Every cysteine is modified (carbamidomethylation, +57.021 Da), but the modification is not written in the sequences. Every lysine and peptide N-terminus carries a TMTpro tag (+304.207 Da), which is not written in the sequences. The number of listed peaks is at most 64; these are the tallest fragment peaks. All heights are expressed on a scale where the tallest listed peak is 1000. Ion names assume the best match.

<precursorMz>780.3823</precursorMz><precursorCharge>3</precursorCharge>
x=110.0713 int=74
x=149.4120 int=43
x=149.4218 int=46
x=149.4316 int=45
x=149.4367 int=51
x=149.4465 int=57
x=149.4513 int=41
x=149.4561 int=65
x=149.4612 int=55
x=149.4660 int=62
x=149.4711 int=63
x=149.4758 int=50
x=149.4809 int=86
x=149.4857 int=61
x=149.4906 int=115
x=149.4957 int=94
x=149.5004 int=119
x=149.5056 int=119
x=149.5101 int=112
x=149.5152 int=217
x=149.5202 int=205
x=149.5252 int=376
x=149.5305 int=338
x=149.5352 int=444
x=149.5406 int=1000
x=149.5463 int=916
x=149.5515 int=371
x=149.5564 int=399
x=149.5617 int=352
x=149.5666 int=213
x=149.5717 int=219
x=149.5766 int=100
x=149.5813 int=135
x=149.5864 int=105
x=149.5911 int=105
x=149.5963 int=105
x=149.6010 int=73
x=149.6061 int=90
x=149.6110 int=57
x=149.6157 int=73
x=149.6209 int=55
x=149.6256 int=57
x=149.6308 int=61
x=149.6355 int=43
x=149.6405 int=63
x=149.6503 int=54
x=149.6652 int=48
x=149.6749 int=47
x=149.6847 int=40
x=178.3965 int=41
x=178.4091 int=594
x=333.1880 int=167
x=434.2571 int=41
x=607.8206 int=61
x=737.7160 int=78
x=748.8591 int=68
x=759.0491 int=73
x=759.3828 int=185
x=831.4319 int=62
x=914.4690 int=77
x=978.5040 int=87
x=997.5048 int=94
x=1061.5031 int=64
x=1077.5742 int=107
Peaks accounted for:
mz,ion
110.0713,imm(H)
333.1880,y3
434.2571,b1
607.8206,b8²⁺
759.0491,parent-CH4SO³⁺
759.3828,parent-CH4SO³⁺ M+1
831.4319,y9
914.4690,y10-CH4SO
978.5040,b6
1061.5031,y11-CH4SO
1077.5742,b7
Top candidate: ELSESQVHM[+15.9949]M[+15.9949]AAAVADGTR
Confidence in the match: very likely, 90%
Mods: oxidation on M9 and oxidation on M10 | Molecular formula: C89[13C]7H160N26[15N]2O35S2 | Monoisotopic mass: 2338.1218 Da | Precursor error: +1.4 ppm | Share of listed intensity explained: 10% | Bonds covered: 6 of 18 | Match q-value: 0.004 | Precursor neutral mass: 2338.125 Da | Order not fixed by the main ion series: L2-Q6, A11-D16, G17-R19

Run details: The analysed material came from Homo sapiens. Sample conditions: strain: HCT116; material: cell lysate; extract: soluble fraction after 48-58 °C heat gradient; multiplexed treatments: water control, O-acetyl-ADP-ribose, ADP-ribose, nicotinamide, NAD, AMP (1 mM each). The digestion used trypsin. Spectra were acquired by HCD fragmentation; the instrument was Orbitrap Fusion Lumos.